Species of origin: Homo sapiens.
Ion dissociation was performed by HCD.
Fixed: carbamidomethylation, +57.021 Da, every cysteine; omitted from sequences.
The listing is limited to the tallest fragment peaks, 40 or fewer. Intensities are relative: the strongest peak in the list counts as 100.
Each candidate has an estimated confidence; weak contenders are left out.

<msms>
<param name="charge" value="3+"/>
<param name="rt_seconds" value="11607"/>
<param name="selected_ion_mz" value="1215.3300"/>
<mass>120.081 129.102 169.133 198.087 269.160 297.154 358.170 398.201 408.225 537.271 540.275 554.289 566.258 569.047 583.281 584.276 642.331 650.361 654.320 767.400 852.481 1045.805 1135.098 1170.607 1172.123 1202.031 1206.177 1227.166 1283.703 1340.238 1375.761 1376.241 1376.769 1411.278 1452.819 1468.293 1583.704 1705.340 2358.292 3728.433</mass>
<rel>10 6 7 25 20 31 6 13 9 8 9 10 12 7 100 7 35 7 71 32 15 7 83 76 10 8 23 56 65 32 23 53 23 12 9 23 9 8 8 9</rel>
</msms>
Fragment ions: 408.225 y(3) | 642.331 y(5) | 852.481 y(7) | 1452.819 y(12) | 1135.098 y(20)++ | 1170.607 y(21)++ | 1227.166 y(22)++ | 1283.703 y(23)++ | 1375.761 y(25)++ | 1411.278 y(26)++ | 1468.293 y(27)++ | 1340.238 b(26)++ | 129.102 y(1)-H2O | 358.170 internal-TNAA | 120.081 imm. F
ID: [Acetyl]-ALKGPVTNAAILLAPVSMLSSDFRPSLPLPHFNK (likely); or ALK[Acetyl]GPVTNAAILLAPVSMLSSDFRPSLPLPHFNK (long shot)
Positional isomers that this scan does not fully resolve.
From protein: WD repeat-containing protein 18 (WDR18, Q9BV38) | Protein positions: 308-341 | Taxon: Homo sapiens | Neutral mass: 3642.968 Da